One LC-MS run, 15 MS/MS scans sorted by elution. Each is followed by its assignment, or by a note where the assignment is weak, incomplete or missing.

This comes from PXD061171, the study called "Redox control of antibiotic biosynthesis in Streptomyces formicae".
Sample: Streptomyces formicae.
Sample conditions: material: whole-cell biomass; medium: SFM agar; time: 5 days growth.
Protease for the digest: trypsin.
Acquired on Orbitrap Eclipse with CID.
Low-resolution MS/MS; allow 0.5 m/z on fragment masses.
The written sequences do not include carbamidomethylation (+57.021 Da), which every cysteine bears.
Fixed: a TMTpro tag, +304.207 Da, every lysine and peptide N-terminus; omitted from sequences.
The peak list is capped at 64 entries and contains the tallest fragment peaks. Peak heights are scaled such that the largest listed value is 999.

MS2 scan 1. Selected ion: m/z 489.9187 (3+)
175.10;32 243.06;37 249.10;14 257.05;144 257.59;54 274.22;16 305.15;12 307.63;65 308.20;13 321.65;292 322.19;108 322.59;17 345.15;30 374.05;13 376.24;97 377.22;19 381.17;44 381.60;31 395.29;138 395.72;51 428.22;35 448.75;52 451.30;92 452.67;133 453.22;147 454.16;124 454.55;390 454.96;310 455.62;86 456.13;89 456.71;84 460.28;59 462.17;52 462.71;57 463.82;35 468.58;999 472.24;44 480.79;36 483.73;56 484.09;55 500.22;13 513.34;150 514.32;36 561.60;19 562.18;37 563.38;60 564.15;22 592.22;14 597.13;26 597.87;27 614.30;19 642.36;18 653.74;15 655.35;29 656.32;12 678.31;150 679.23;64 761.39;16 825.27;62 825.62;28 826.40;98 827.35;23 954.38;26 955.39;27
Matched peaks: 175.10 = y1; 274.22 = y2; 345.15 = y3; 563.38 = y5; 678.31 = y6; 954.38 = y8; 376.24 = b1; 513.34 = b2; 642.36 = b3; 321.65 = b3^2+; 395.29 = b4^2+; 453.22 = b5^2+; 377.22 = b1 isotope; 514.32 = b2 isotope; 679.23 = y6 isotope
Likeliest peptide: AHEFDAM(+15.99)AVR at M+1, high, 99%
Molecular formula: C57[13C]7H100N16[15N]2O19S; Order taken from the database: A6-M7

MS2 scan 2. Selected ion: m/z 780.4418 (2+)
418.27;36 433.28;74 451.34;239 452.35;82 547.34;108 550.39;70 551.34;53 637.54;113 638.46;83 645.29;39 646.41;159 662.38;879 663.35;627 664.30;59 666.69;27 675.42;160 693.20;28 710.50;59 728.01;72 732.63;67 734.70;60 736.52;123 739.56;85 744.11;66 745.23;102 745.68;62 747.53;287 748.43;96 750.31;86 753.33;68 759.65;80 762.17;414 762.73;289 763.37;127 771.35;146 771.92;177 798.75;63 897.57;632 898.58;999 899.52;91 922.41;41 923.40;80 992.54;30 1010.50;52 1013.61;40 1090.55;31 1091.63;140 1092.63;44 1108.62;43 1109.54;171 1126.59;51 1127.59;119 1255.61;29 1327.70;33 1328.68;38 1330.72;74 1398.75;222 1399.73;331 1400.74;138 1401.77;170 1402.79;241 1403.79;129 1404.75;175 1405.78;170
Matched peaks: 451.34 = y1; 550.39 = y2; 637.54 = y3; 897.57 = y5; 1126.59 = y7; 547.34 = b2; 662.38 = b3; 759.65 = b4; 922.41 = b5; 1109.54 = y7-17; 645.29 = b3-17; 992.54 = b6-17; 1090.55 = b7-18; 1091.63 = b7-17; 452.35 = y1 isotope; 1092.63 = b7-17 isotope
Likeliest peptide: QNDPYSVK at M+1, high, 99%
Molecular formula: C57[13C]14H113N13[15N]4O21; Order taken from the database: none

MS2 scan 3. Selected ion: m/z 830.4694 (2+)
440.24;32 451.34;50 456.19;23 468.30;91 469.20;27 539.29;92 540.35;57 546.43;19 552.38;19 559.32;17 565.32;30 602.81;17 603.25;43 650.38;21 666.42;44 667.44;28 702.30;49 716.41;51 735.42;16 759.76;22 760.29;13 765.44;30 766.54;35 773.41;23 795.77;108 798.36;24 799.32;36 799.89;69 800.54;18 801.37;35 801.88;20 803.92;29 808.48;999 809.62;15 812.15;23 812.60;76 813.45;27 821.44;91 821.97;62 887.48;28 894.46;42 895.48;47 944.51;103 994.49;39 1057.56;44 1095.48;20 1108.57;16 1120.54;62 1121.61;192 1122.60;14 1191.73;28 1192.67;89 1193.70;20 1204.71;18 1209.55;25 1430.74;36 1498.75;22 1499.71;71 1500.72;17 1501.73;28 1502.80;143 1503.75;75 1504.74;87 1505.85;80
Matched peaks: 451.34 = y1; 552.38 = y2; 667.44 = y3; 766.54 = y4; 895.48 = y5; 1121.61 = y7; 1192.67 = y8; 468.30 = b1; 539.29 = b2; 765.44 = b4; 894.46 = b5; 1108.57 = b7; 1209.55 = b8; 650.38 = y3-17; 1191.73 = b8-18; 440.24 = a1; 821.44 = precursor-18^2+; 469.20 = b1 isotope; 1122.60 = y7 isotope; 1193.70 = y8 isotope
Likeliest peptide: YAPEEVN(+0.98)TK, fairly high, 85% or something else, very low, 15%
Molecular formula: C62[13C]14H120N12[15N]4O24; Error: +13.8 ppm; Order taken from the database: P3-E4

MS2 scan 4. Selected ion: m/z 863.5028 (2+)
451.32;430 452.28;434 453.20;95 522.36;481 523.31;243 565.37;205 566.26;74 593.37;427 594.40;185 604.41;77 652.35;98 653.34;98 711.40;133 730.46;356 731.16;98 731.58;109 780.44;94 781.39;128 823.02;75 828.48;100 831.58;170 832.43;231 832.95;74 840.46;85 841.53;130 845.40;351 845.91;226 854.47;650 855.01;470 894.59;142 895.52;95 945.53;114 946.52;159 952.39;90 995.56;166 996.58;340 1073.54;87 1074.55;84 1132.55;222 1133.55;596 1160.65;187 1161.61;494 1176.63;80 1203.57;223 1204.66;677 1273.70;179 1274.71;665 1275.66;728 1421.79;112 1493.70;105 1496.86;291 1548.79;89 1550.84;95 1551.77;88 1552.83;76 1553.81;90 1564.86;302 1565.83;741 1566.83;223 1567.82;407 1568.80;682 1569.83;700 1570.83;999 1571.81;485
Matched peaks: 451.32 = y1; 522.36 = y2; 593.37 = y3; 730.46 = y4; 831.58 = y5; 945.53 = y6; 1073.54 = y7; 1160.65 = y8; 1273.70 = y9; 452.28 = b1; 565.37 = b2; 652.35 = b3; 780.44 = b4; 894.59 = b5; 995.56 = b6; 1132.55 = b7; 1203.57 = b8; 1274.71 = b9; 854.47 = precursor-18^2+; 453.20 = b1 isotope; 566.26 = b2 isotope; 594.40 = y3 isotope; 895.52 = b5 isotope
Likeliest peptide: FLSQNTHAAK at M+1, high, 99%
Molecular formula: C65[13C]14H127N17[15N]4O21; Order taken from the database: none

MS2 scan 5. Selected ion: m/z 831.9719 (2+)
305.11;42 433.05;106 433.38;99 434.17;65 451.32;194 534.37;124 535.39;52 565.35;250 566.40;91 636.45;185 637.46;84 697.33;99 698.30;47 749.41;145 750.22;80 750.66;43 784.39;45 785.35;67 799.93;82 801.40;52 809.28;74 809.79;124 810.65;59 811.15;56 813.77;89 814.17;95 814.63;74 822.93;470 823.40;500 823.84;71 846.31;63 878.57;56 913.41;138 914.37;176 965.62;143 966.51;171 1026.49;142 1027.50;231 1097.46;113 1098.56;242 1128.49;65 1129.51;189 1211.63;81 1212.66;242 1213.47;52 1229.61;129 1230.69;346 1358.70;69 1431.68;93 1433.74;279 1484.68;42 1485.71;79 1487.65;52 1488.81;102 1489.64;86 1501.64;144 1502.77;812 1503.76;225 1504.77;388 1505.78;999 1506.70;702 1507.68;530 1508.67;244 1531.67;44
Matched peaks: 451.32 = y1; 565.35 = y2; 636.45 = y3; 749.41 = y4; 878.57 = y5; 965.62 = y6; 1128.49 = y7; 1229.61 = y8; 534.37 = b2; 697.33 = b3; 784.39 = b4; 913.41 = b5; 1026.49 = b6; 1097.46 = b7; 1211.63 = b8; 1212.66 = y8-17; 433.38 = b1 or y1-18; 822.93 = precursor-18^2+; 823.40 = precursor-17^2+; 535.39 = b2 isotope; 566.40 = y2 isotope; 637.46 = y3 isotope; 698.30 = b3 isotope; 750.22 = y4 isotope; 1213.47 = y8-17 isotope
Likeliest peptide: QTYSELANK at M+1, high, 99%
Molecular formula: C61[13C]14H122N14[15N]4O23; Order taken from the database: none

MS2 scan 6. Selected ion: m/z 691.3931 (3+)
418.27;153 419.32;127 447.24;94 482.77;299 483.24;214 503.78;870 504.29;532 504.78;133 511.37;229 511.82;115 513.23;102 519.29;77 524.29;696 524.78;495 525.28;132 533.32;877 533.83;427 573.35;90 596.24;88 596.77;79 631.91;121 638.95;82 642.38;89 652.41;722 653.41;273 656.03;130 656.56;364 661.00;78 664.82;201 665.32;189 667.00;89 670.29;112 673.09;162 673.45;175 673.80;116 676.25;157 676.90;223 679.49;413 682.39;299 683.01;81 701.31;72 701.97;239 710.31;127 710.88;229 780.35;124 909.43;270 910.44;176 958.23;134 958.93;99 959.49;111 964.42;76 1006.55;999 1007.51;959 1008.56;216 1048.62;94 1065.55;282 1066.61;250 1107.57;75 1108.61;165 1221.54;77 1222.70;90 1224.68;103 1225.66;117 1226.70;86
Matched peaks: 513.23 = y5; 642.38 = y6; 909.43 = y9; 1006.55 = y10; 503.78 = y10^2+; 1107.57 = y11; 710.88 = y15^2+; 418.27 = b1; 652.41 = b3; 447.24 = b6^2+; 964.42 = b7; 482.77 = b7^2+; 1065.55 = b8; 533.32 = b8^2+; 701.31 = y15-18^2+; 653.41 = b3 isotope; 910.44 = y9 isotope
Likeliest peptide: LPHPSGATPPAVEPVAAR at M+1, fairly high, 90%
Molecular formula: C87[13C]7H152N24[15N]2O26; Order taken from the database: P2-H3, P4-G6, P10-V12, P14-R18

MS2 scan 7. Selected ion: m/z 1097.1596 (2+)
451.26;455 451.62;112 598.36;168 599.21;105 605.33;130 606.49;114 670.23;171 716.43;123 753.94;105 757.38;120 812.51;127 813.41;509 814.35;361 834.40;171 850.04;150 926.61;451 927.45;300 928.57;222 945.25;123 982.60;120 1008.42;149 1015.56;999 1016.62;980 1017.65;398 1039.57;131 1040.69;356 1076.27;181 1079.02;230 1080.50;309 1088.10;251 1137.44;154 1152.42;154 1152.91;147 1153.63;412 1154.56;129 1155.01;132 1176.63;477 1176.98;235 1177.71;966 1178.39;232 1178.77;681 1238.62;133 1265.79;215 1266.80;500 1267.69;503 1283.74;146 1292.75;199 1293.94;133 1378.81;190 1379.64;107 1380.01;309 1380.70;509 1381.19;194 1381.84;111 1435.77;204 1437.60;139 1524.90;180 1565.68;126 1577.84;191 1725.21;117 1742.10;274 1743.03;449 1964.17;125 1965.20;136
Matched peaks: 451.26 = y1; 598.36 = y2; 813.41 = y5; 926.61 = y6; 1039.57 = y7; 1176.63 = y8; 1015.56 = b3; 1265.79 = b5; 1378.81 = b6; 1435.77 = b7; 1088.10 = precursor-17^2+; 927.45 = y6 isotope; 1379.64 = b6 isotope
Likeliest peptide: YKDHILGSAFK at M+2, high, 99%
Molecular formula: C84[13C]21H166N18[15N]6O25; Order taken from the database: Y1-D3, S8-A9

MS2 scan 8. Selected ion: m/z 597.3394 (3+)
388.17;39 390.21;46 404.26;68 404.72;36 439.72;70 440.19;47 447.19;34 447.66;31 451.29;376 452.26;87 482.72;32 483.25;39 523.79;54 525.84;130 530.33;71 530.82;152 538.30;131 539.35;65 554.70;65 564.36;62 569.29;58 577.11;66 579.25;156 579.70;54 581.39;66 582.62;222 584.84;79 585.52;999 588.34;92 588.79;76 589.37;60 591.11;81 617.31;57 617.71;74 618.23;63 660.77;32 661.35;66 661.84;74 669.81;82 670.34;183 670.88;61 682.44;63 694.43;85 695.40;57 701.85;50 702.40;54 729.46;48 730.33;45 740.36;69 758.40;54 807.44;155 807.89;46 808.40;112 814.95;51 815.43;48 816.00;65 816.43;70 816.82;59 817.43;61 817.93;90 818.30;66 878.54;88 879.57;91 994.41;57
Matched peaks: 451.29 = y1; 538.30 = y2; 682.44 = y4; 581.39 = b2; 694.43 = b3; 807.44 = b4; 878.54 = b5; 670.34 = b10^2+; 591.11 = precursor-18^3+
Likeliest peptide: FELIADNSGSK at M+1, high, 98%
Molecular formula: C67[13C]14H131N15[15N]4O25; Order taken from the database: F1-E2, D6-N7, S8-G9

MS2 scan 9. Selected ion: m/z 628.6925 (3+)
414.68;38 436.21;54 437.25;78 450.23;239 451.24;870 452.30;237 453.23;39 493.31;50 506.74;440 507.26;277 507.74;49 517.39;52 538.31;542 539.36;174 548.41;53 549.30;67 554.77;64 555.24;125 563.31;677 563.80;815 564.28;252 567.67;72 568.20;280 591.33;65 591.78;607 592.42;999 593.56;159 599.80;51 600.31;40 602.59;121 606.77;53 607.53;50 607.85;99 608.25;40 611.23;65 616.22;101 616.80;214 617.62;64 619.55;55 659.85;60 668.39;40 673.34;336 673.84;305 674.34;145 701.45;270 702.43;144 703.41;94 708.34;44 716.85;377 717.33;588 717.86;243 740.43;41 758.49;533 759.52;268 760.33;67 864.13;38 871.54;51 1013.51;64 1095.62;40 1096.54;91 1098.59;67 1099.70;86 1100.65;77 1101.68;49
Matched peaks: 451.24 = y1; 538.31 = y2; 701.45 = y3; 758.49 = y4; 871.54 = y5; 450.23 = b6^2+; 506.74 = b7^2+; 563.80 = b8^2+; 591.78 = b9^2+; 673.34 = b10^2+; 717.33 = b11^2+; 740.43 = y4-18; 539.36 = y2 isotope; 702.43 = y3 isotope; 759.52 = y4 isotope
Likeliest peptide: FAASM(+15.99)ALIGYSK at M+1, high, 99%
Molecular formula: C74[13C]14H141N15[15N]4O23S; Order taken from the database: F1-A6

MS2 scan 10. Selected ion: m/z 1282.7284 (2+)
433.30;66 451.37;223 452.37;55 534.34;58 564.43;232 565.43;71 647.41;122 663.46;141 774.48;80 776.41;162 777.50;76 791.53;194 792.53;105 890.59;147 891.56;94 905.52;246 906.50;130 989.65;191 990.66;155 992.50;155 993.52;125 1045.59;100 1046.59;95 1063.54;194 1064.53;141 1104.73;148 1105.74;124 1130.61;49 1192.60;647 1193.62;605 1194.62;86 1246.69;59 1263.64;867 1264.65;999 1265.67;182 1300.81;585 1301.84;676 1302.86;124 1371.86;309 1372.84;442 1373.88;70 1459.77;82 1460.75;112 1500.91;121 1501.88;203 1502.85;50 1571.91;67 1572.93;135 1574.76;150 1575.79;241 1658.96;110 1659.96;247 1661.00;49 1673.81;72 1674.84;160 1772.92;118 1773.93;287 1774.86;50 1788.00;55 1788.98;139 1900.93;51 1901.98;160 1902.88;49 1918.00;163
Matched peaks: 451.37 = y1; 564.43 = y2; 663.46 = y3; 791.53 = y4; 890.59 = y5; 989.65 = y6; 1104.73 = y7; 1300.81 = y9; 1371.86 = y10; 1500.91 = y11; 1571.91 = y12; 1658.96 = y13; 1788.00 = y14; 534.34 = b2; 647.41 = b3; 776.41 = b4; 905.52 = b5; 992.50 = b6; 1063.54 = b7; 1192.60 = b8; 1263.64 = b9; 1459.77 = b11; 1574.76 = b12; 1673.81 = b13; 1772.92 = b14; 1900.93 = b15; 774.48 = y4-17; 1045.59 = b7-18; 1246.69 = b9-17; 452.37 = y1 isotope; 565.43 = y2 isotope; 792.53 = y4 isotope; 891.56 = y5 isotope; 906.50 = b5 isotope; 993.52 = b6 isotope; 1064.53 = b7 isotope; 1105.74 = y7 isotope; 1193.62 = b8 isotope
Likeliest peptide: QTIEESAEAPVDVVQVLK at M+1, high, 99%
Molecular formula: C101[13C]14H193N23[15N]4O37; Order taken from the database: Q1-T2, P10-V11

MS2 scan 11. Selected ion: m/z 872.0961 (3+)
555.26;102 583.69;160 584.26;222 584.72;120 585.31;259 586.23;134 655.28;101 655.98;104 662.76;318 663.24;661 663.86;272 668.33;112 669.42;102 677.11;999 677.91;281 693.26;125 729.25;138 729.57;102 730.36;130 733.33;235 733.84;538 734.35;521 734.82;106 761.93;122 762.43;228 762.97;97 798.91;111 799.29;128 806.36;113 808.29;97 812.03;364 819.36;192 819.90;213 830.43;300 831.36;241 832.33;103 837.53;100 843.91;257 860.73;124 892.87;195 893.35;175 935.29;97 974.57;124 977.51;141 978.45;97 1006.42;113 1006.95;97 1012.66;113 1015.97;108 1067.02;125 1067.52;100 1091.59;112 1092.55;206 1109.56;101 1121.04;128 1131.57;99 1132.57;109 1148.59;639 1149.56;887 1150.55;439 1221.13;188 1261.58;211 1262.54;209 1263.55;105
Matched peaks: 585.31 = y5; 729.25 = y7; 830.43 = y8; 977.51 = y9; 1148.59 = y11; 1261.58 = y12; 1109.56 = b6; 555.26 = b6^2+; 677.11 = b8^2+; 733.84 = b9^2+; 761.93 = b10^2+; 1091.59 = y10 or b6-18; 586.23 = y5 isotope; 978.45 = y9 isotope; 1262.54 = y12 isotope
Likeliest peptide: FFHEEDGWIGNFTGSPIAER at M+1, fairly high, 85% or something else, very low, 15%
Molecular formula: C114[13C]7H170N28[15N]2O35; Order taken from the database: F1-D6, G7-W8, G14-S15, P16-R20

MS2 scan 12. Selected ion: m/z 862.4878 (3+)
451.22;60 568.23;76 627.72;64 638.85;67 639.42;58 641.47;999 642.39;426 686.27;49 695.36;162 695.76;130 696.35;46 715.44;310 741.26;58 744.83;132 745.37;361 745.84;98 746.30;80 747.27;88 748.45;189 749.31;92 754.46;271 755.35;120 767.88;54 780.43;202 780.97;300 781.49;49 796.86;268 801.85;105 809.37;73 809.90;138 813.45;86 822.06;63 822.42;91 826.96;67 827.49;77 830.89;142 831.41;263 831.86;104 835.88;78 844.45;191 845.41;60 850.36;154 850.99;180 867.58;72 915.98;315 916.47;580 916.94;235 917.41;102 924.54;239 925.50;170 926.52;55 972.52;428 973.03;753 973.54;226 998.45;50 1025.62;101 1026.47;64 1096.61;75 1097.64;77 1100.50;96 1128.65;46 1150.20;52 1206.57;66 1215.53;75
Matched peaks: 641.47 = y7; 754.46 = y8; 867.58 = y9; 924.54 = y10; 1025.62 = y11; 1096.61 = y12; 748.45 = b5; 745.37 = b12^2+; 780.43 = b13^2+; 831.41 = b14^2+; 916.47 = b16^2+; 973.03 = b17^2+; 827.49 = b6-18; 822.06 = b14-18^2+; 642.39 = y7 isotope; 749.31 = b5 isotope; 755.35 = y8 isotope; 925.50 = y10 isotope; 1026.47 = y11 isotope
Likeliest peptide: VTATAPGCDVLVATGILPAAAGVR at M+1, fairly high, 90%
Molecular formula: C107[13C]7H195N29[15N]2O34S; Order taken from the database: V1-A5, P6-V12, P18-R24

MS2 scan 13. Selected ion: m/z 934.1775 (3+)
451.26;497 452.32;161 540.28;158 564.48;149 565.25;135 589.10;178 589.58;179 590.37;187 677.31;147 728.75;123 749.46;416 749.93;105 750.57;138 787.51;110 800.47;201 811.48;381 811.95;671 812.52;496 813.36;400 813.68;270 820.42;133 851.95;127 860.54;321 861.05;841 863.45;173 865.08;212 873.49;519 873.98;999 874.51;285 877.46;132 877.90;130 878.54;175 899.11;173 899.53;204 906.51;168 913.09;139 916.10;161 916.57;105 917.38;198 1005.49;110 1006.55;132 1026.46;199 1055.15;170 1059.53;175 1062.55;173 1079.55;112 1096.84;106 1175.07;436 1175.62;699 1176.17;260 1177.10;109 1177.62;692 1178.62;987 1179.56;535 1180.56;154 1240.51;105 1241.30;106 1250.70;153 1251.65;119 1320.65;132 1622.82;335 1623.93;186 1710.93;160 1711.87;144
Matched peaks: 451.26 = y1; 564.48 = y2; 749.46 = y4; 877.46 = y5; 1005.49 = y6; 811.95 = y11^2+; 861.05 = y12^2+; 1026.46 = y16^2+; 677.31 = b4; 863.45 = b6; 1177.62 = b10; 589.58 = b10^2+; 1175.07 = b20^2+; 916.10 = y14-18^2+; 452.32 = y1 isotope
Likeliest peptide: MAGLADSAGVPFSVWQQGQLK at M+2, medium, 75% or MAGLADSAGVPFSVWQ(+0.98)QGQLK at M+1, very low, 10% or MAGLADSAGVPFSVWQQ(+0.98)GQLK at M+1, very low, 10%

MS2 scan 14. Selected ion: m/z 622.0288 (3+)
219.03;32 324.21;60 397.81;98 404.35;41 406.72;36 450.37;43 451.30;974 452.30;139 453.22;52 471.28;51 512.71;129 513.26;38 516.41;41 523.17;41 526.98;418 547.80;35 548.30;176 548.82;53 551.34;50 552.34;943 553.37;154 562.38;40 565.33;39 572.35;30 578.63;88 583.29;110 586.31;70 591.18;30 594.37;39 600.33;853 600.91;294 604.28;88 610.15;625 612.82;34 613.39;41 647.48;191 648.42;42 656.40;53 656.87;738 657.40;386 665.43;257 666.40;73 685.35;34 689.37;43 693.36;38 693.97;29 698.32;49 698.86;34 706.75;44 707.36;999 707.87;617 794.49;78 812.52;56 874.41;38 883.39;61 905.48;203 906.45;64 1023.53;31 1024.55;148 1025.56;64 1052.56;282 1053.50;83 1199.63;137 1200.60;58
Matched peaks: 451.30 = y1; 552.34 = y2; 665.43 = y3; 812.52 = y4; 406.72 = y4^2+; 404.35 = b1; 689.37 = b4; 905.48 = b6; 1052.56 = b7; 526.98 = b7^2+; 1199.63 = b8; 600.33 = b8^2+; 656.87 = b9^2+; 707.36 = b10^2+; 647.48 = y3-18; 794.49 = y4-18; 471.28 = y5-18^2+; 698.32 = b10-18^2+; 548.30 = a3; 1024.55 = a7; 452.30 = y1 isotope; 553.37 = y2 isotope; 666.40 = y3 isotope; 906.45 = b6 isotope; 1053.50 = b7 isotope; 1200.60 = b8 isotope
Likeliest peptide: VN(+0.98)GLTDFFLTK, fairly high, 95%
Molecular formula: C75[13C]14H140N14[15N]4O24; Error: +0.4 ppm; Order taken from the database: N2-L4, T5-D6

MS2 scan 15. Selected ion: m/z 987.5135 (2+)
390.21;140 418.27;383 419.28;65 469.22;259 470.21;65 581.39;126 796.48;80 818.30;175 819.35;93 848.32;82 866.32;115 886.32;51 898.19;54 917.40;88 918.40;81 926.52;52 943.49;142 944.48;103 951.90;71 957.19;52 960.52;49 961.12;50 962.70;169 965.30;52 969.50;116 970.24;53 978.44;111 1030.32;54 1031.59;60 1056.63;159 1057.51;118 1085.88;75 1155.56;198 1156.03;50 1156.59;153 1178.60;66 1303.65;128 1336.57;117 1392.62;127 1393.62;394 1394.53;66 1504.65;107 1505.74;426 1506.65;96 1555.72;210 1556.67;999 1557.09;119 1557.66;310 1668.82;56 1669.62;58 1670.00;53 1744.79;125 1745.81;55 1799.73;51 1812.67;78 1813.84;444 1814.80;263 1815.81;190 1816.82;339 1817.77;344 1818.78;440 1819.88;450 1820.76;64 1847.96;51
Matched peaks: 469.22 = y3; 818.30 = y6; 917.40 = y7; 1392.62 = y12; 1555.72 = y13; 418.27 = b1; 581.39 = b2; 796.48 = b5; 943.49 = b6; 1056.63 = b7; 1155.56 = b8; 1504.65 = b11; 926.52 = b6-17; 390.21 = a1; 419.28 = b1 isotope; 470.21 = y3 isotope; 819.35 = y6 isotope; 944.48 = b6 isotope; 1057.51 = b7 isotope
Likeliest peptide: IYGGTFLVFSDYMR at M+1, high, 99%
Molecular formula: C87[13C]7H138N18[15N]2O24S; Order taken from the database: G3-T5, F9-D11, Y12-R14